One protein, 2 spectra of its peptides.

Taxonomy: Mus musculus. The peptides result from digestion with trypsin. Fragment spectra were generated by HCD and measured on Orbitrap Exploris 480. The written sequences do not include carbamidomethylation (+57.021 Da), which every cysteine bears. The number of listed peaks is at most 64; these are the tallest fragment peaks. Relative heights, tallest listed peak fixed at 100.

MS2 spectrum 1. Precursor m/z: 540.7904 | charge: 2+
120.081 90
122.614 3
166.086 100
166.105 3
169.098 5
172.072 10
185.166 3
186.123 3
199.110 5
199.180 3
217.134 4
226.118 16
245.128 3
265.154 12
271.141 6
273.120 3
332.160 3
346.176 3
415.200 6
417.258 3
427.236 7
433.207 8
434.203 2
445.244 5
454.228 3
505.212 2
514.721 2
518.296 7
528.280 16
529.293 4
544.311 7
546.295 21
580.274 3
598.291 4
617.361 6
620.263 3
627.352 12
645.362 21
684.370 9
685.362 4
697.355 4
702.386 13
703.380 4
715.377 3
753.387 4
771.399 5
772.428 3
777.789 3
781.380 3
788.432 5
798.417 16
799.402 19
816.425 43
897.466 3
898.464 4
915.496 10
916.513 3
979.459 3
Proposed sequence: TPFSLVGNVF
Match probability: 0.99
Assignments:
120.081 90 imm F
122.614 3 unassigned
166.086 100 y1
166.105 3 unassigned
169.098 5 unassigned
172.072 10 int(GN)
185.166 3 unassigned
186.123 3 unassigned
199.110 5 b2
199.180 3 unassigned
217.134 4 int(PF-CO)
226.118 16 unassigned
245.128 3 int(PF)
265.154 12 y2
271.141 6 int(VGN)
273.120 3 unassigned
332.160 3 int(PFS)
346.176 3 b3
415.200 6 b4-H2O
417.258 3 unassigned
427.236 7 unassigned
433.207 8 b4
434.203 2 unassigned
445.244 5 int(PFSL)
454.228 3 unassigned
505.212 2 unassigned
514.721 2 unassigned
518.296 7 a5
528.280 16 b5-H2O
529.293 4 unassigned
544.311 7 int(PFSLV)
546.295 21 b5
580.274 3 unassigned
598.291 4 unassigned
617.361 6 unassigned
620.263 3 unassigned
627.352 12 b6-H2O
645.362 21 b6
684.370 9 b7-H2O
685.362 4 unassigned
697.355 4 unassigned
702.386 13 b7
703.380 4 unassigned
715.377 3 unassigned
753.387 4 unassigned
771.399 5 unassigned
772.428 3 unassigned
777.789 3 unassigned
781.380 3 unassigned
788.432 5 a8
798.417 16 b8-H2O
799.402 19 b8-NH3
816.425 43 b8
897.466 3 unassigned
898.464 4 b9-NH3
915.496 10 b9
916.513 3 unassigned
979.459 3 unassigned

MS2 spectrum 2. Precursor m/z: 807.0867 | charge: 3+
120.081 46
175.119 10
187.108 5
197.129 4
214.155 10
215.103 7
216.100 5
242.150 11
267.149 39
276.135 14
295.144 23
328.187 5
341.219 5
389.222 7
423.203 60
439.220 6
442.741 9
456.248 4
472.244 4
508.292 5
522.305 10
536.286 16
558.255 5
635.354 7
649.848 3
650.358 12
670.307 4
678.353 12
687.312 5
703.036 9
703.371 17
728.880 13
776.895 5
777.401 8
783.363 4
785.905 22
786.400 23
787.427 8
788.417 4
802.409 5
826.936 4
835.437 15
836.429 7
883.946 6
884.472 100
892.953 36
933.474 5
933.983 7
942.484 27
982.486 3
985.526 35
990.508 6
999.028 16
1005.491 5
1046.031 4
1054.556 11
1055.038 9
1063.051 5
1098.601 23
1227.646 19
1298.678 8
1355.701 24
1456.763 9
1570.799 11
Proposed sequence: FFQLVDVNTGAELTPHQTFVR
Match probability: 0.99
Assignments:
120.081 46 imm F
175.119 10 y1
187.108 5 int(VD-CO)
197.129 4 unassigned
214.155 10 int(QL-CO)
215.103 7 int(VD)
216.100 5 int(NT)
242.150 11 int(QL)
267.149 39 a2
276.135 14 int(FQ)
295.144 23 b2
328.187 5 int(LVD)
341.219 5 int(QLV)
389.222 7 unassigned
423.203 60 b3
439.220 6 unassigned
442.741 9 y7^2
456.248 4 int(QLVD)
472.244 4 unassigned
508.292 5 a4
522.305 10 y4
536.286 16 b4
558.255 5 unassigned
635.354 7 b5
649.848 3 y11^2
650.358 12 y5
670.307 4 unassigned
678.353 12 y12^2
687.312 5 unassigned
703.036 9 unassigned
703.371 17 unassigned
728.880 13 y13^2
776.895 5 y14-H2O^2
777.401 8 y14-NH3^2
783.363 4 unassigned
785.905 22 y14^2
786.400 23 y14^2 iso1
787.427 8 y6
788.417 4 unassigned
802.409 5 unassigned
826.936 4 y15-NH3^2
835.437 15 y15^2
836.429 7 unassigned
883.946 6 y16-H2O^2
884.472 100 y7
892.953 36 y16^2
933.474 5 y17-H2O^2
933.983 7 y17-NH3^2
942.484 27 y17^2
982.486 3 unassigned
985.526 35 y8
990.508 6 y18-NH3^2
999.028 16 y18^2
1005.491 5 unassigned
1046.031 4 unassigned
1054.556 11 y19-NH3^2
1055.038 9 unassigned
1063.051 5 y19^2
1098.601 23 y9
1227.646 19 y10
1298.678 8 y11
1355.701 24 y12
1456.763 9 y13
1570.799 11 y14

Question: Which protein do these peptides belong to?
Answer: Dolichyl-diphosphooligosaccharide--protein glycosyltransferase subunit 2 (Rpn2, Q9DBG6).

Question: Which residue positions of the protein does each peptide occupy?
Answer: TPFSLVGNVF (323-332), FFQLVDVNTGAELTPHQTFVR (417-437).

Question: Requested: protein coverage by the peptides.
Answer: 5% of the protein: 31 of 631 residues.